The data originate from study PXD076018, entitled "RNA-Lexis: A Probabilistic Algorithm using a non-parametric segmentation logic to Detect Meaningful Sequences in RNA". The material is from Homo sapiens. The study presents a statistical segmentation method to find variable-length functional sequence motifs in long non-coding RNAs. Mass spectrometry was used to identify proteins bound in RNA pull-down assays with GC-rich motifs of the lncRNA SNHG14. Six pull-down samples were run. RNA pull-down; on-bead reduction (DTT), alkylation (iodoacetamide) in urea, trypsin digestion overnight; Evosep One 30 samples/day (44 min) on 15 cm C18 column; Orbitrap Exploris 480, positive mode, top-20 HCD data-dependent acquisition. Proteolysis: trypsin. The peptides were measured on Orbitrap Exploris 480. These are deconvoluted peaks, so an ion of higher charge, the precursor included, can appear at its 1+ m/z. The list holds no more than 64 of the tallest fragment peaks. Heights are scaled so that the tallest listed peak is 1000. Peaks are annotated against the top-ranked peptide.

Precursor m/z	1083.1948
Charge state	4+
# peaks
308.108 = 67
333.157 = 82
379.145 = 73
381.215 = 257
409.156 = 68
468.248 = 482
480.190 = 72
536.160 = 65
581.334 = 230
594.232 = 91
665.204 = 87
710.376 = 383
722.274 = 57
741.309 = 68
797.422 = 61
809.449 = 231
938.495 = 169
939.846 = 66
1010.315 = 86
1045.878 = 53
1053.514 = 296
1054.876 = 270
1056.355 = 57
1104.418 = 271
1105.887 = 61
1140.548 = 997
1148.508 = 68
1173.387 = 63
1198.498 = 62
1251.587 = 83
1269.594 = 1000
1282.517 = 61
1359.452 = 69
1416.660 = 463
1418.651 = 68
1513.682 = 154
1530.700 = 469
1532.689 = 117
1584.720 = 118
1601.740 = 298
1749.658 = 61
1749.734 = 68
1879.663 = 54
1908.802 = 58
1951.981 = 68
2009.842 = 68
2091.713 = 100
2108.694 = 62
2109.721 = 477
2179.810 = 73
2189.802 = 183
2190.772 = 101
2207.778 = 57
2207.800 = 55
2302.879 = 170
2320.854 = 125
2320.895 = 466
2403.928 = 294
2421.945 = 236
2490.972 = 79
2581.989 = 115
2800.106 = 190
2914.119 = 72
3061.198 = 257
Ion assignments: 381.215 [y3] | 468.248 [y4] | 581.334 [y5] | 710.376 [y6] | 809.449 [y7] | 938.495 [y8] | 1053.514 [y9] | 1140.548 [y10] | 1269.594 [y11] | 1416.660 [y12] | 1530.700 [y13] | 1601.740 [y14] | 536.160 [b4] | 665.204 [b5] | 1010.315 [b8] | 1173.387 [b9] | 1359.452 [b11] | 1749.658 [b14] | 939.846 [b15++] | 1054.876 [b17++] | 2207.800 [b18] | 1104.418 [b18++] | 2320.895 [b19] | 2421.945 [b20] | 2581.989 [b21] | 2800.106 [b23] | 2914.119 [b24] | 3061.198 [b25] | 1251.587 [y11-H2O] | 1513.682 [y13-NH3] | 1584.720 [y14-NH3] | 2091.713 [b17-NH3] | 1045.878 [b17-H2O++] | 2189.802 [b18-H2O] | 2190.772 [b18-NH3] | 2302.879 [b19-H2O] | 2403.928 [b20-H2O] | 2179.810 [a18] | 308.108 [C(+57.02)F internal] | 333.157 [FAN internal] | 379.145 [C(+57.02)FA internal] | 409.156 [TC(+57.02)F internal] | 480.190 [TC(+57.02)FA internal]
Call: TC(+57.02)NC(+57.02)ETEDYGEKFDEN(+0.98)DVITC(+57.02)FANFESDEVELSYAK
Confidence: fairly high
Lower-ranked matches: n/a
Molecular formula: C183H265N43O73S3; Share of listed intensity explained: 83%; Backbone bonds with an ion: 24 of 35; Protein match: Heterogeneous nuclear ribonucleoprotein U (HNRNPU, Q00839); Species: Homo sapiens; Precursor neutral mass: 4328.750 Da